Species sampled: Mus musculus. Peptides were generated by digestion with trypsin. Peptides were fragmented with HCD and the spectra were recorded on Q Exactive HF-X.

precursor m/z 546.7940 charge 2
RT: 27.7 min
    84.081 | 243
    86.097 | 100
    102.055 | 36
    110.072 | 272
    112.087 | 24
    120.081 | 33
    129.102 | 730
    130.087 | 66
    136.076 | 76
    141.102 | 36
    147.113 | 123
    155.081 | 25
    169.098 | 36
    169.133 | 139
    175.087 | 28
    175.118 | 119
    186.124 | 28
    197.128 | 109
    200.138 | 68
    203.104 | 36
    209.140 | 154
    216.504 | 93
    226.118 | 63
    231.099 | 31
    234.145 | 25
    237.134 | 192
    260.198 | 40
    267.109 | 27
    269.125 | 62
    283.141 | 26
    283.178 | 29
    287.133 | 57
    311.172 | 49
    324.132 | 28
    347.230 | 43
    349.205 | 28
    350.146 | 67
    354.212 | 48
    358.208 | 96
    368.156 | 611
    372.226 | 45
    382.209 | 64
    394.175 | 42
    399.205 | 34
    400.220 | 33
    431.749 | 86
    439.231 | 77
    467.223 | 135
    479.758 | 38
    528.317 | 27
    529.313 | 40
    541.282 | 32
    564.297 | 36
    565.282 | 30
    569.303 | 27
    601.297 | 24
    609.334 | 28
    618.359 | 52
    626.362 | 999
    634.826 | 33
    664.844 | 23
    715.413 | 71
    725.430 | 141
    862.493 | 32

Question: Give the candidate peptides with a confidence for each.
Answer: TEHVPSGPLR
How sure: 0.99

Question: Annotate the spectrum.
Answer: 626.362 = y6, 368.156 = b3, 110.072 = imm(H), 237.134 = int. HV, 209.140 = int. HV-CO, 725.430 = y7, 169.133 = int. VP-CO, 467.223 = b4, 175.118 = y1, 197.128 = int. VP, 86.097 = imm(L/I), 431.749 = y8^2, 439.231 = a4, 350.146 = b3-H2O, 354.212 = y7-H2O^2, 529.313 = y5, 102.055 = imm(E), 203.104 = a2, 862.493 = y8, 231.099 = b2, 609.334 = y6-NH3, 267.109 = int. EH, 155.081 = int. GP, 112.087 = imm(R-NH3)

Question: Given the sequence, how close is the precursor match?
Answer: The expected m/z is 546.7935, making the error +1.0 ppm.